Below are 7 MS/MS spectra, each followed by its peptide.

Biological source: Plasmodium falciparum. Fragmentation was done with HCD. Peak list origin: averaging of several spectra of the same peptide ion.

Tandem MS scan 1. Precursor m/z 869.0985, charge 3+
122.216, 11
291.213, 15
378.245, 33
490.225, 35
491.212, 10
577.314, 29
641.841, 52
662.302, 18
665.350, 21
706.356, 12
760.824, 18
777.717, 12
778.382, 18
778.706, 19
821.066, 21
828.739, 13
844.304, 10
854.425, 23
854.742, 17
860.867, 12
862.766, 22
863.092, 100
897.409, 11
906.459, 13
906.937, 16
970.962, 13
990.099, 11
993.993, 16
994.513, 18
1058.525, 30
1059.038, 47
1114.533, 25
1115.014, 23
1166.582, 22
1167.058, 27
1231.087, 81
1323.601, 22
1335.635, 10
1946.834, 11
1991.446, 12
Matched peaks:
  863.092 precursor-H2O(3+)
  641.841 y9(2+)
  1059.038 y15(2+) 13C
  490.225 b3
  378.245 y2
  1058.525 y15(2+)
  577.314 y8(2+)
  1114.533 b16(2+)
  1166.582 y17(2+)
  1323.601 b9
  665.350 y5
  662.302 b9(2+)
  993.993 y14(2+)
  291.213 y1
  970.962 b13(2+)
  906.459 b12(2+)
  897.409 b12-H2O(2+)
Assignment: (itraq4)-ETDESK(itraq4)ETDESK(itraq4)ETGESK(itraq4) (99%)
Modifications: an iTRAQ 4-plex tag on the N-terminus, an iTRAQ 4-plex tag on K6, an iTRAQ 4-plex tag on K12 and an iTRAQ 4-plex tag on K18; Elemental formula: C95[13C]12H177N25[15N]4O45; Intensity explained: 54%; Order taken from the database: T2-D3, S5-D9, S11-K12, T14-E16

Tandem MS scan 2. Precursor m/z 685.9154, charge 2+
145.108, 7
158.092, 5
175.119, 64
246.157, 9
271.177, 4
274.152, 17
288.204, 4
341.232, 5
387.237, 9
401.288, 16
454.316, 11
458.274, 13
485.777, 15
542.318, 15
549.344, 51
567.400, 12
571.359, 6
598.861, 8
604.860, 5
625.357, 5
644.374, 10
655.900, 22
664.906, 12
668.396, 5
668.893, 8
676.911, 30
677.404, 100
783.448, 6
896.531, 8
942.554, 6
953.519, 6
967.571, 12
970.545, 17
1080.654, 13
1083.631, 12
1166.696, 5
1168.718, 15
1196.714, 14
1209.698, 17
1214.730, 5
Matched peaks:
  677.404 precursor-NH3(2+)
  175.119 y1
  549.344 y9(2+)
  676.911 precursor-H2O(2+)
  274.152 b1
  970.545 b7
  401.288 y3
  1168.718 a9
  542.318 b8(2+)
  485.777 b7(2+)
  1196.714 b9
  458.274 b3
  1080.654 y9-NH3
  1083.631 b8
  967.571 y8-NH3
  454.316 internal LALR
  644.374 y5
  246.157 a1
  387.237 b2
  896.531 y7-NH3
  598.861 b9(2+)
  145.108 cleaved tag
  942.554 a7
  953.519 b7-NH3
  571.359 b4
  783.448 y6-NH3
  341.232 internal ALR
  158.092 y1-NH3
  271.177 y2-NH3
  288.204 y2
Assignment: (itraq4)-ELALRNELIR (99%)
Modifications: an iTRAQ 4-plex tag on the N-terminus; Elemental formula: C57[13C]3H107N18[15N]O17; Intensity explained: 84%; Order taken from the database: N6-E7

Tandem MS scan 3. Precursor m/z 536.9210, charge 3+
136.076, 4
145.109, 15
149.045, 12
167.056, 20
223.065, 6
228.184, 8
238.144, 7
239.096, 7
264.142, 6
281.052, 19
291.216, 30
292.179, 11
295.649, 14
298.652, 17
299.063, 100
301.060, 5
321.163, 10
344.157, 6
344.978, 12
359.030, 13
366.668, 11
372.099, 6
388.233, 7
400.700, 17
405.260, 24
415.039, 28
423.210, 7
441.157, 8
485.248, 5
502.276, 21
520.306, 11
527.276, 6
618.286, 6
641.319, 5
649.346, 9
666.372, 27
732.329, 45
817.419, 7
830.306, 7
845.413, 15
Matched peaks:
  732.329 b5-H3PO4
  291.216 y1
  666.372 y4
  405.260 y2
  502.276 y3-NH3
  845.413 b6-H3PO4
  145.109 cleaved tag
  292.179 b1
  649.346 y4-NH3
  388.233 y2-NH3
  830.306 b5
  618.286 b4-H3PO4
Assignment: (itraq4)-FPS(ph)C(cam)NLFNNK(itraq4) (99%)
Modifications: an iTRAQ 4-plex tag on the N-terminus, phosphorylation on S3, carbamidomethylation on C4 and an iTRAQ 4-plex tag on K10; Elemental formula: C63[13C]6H106N17[15N]2O21PS; Intensity explained: 36%; Order taken from the database: P2-N5, F7-N8

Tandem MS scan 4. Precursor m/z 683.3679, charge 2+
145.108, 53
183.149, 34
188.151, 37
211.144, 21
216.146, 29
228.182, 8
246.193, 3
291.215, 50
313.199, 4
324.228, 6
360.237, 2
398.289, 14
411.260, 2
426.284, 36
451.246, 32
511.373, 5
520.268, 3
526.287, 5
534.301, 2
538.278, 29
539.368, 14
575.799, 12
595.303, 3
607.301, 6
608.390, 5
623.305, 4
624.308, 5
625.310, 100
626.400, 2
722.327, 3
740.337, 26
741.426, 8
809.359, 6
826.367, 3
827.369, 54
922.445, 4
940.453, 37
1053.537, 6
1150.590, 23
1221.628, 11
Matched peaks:
  625.310 y4
  827.369 y6
  145.108 cleaved tag
  291.215 y1
  940.453 y7
  188.151 a1
  426.284 b3
  183.149 internal PI-CO
  451.246 y2
  538.278 y3
  216.146 b1
  740.337 y5
  1150.590 y9
  211.144 internal PI
  398.289 a3
  539.368 b4
  575.799 y9(2+)
  741.426 b6
  1053.537 y8
  607.301 y4-H2O
  324.228 internal PIL
  809.359 y6-H2O
  526.287 internal PILSD
  511.373 a4
  608.390 b5-H2O
  313.199 b2
  922.445 y7-H2O
  520.268 y3-H2O
  722.327 y5-H2O
  411.260 internal PILS
  626.400 b5
Assignment: (itraq4)-APILSDSSC(cam)K(itraq4) (99%)
Modifications: an iTRAQ 4-plex tag on the N-terminus, carbamidomethylation on C9 and an iTRAQ 4-plex tag on K10; Elemental formula: C52[13C]6H100N14[15N]2O19S; Intensity explained: 94%; Order taken from the database: none

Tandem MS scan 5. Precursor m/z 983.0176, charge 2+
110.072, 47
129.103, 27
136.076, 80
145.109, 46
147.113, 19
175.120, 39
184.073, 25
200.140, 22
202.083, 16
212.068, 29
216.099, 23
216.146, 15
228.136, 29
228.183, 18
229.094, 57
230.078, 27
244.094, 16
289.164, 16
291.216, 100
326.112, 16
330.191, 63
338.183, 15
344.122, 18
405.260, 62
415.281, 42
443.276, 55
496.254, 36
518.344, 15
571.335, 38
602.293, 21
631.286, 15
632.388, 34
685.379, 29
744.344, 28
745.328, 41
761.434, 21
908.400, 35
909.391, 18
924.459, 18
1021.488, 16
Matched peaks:
  291.216 y1
  136.076 immonium Y
  330.191 b2
  405.260 y2
  443.276 b3
  145.109 cleaved tag
  415.281 a3
  571.335 b4
  632.388 y4
  685.379 b5
  228.136 internal NI
  216.099 internal EN-CO
  200.140 internal NI-CO
  761.434 y5
  244.094 internal EN
  518.344 y3
  216.146 b1
Assignment: (itraq4)-ANIQNYENIENINK(itraq4) (99%)
Modifications: an iTRAQ 4-plex tag on the N-terminus and an iTRAQ 4-plex tag on K14; Elemental formula: C79[13C]6H137N23[15N]2O28; Intensity explained: 54%; Order taken from the database: Y6-I9

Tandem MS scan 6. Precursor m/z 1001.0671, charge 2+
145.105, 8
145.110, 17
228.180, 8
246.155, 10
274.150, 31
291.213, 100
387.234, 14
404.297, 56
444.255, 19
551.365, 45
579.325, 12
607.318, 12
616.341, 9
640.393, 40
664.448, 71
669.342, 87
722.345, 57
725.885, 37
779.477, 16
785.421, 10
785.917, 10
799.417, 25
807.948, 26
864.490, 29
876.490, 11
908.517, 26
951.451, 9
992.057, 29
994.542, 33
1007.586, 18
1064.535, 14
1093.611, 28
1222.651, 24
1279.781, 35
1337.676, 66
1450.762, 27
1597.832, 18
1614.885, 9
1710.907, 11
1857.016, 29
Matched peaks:
  291.213 y1
  669.342 b9(2+)
  664.448 y4
  1337.676 b9
  722.345 b5
  404.297 y2
  551.365 y3
  640.393 y8(2+)
  725.885 b10(2+)
  1279.781 y8
  994.542 b6
  274.150 b1
  864.490 y12(2+)
  992.057 precursor-H2O(2+)
  1093.611 b7
  1450.762 b10
  908.517 y6
  807.948 y11(2+)
  799.417 b11(2+)
  1222.651 b8
  444.255 b3
  1597.832 b11
  1007.586 y7
  145.110 cleaved tag
  779.477 y5
  387.234 b2
  607.318 b4
  579.325 a4
  1710.907 b12
  246.155 a1
  1614.885 y11
  616.341 internal DK(itraq4)VE
Assignment: (itraq4)-EIGYDK(itraq4)VEDIFIK(itraq4) (99%)
Modifications: an iTRAQ 4-plex tag on the N-terminus, an iTRAQ 4-plex tag on K6 and an iTRAQ 4-plex tag on K13; Elemental formula: C85[13C]9H149N18[15N]3O26; Intensity explained: 91%; Order taken from the database: none

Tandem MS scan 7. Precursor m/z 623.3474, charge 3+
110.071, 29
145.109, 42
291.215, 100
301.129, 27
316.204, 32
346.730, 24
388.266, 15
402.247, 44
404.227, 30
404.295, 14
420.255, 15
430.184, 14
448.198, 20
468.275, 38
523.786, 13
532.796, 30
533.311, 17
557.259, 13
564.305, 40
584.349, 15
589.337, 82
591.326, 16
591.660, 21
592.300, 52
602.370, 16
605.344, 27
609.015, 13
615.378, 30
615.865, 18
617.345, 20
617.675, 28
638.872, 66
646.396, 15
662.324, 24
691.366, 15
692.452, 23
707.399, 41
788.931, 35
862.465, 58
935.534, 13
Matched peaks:
  291.215 y1
  589.337 y7(2+)
  638.872 y8(2+)
  592.300 b3
  402.247 y2-H2O
  145.109 cleaved tag
  707.399 y9(2+)
  564.305 a3
  468.275 y5(2+)
  788.931 y10(2+)
  532.796 y6(2+)
  110.071 immonium H
  617.675 precursor-NH3(3+)
  301.129 internal YH
  346.730 y3(2+)
  692.452 y3
  617.345 precursor-H2O(3+)
  420.255 y2
  691.366 b4
  935.534 y5
  523.786 y6-H2O(2+)
Assignment: (itraq4)-FYHVLENEK(itraq4)EK(itraq4) (99%)
Modifications: an iTRAQ 4-plex tag on the N-terminus, an iTRAQ 4-plex tag on K9 and an iTRAQ 4-plex tag on K11; Elemental formula: C78[13C]9H134N19[15N]3O23; Intensity explained: 66%; Order taken from the database: N7-E8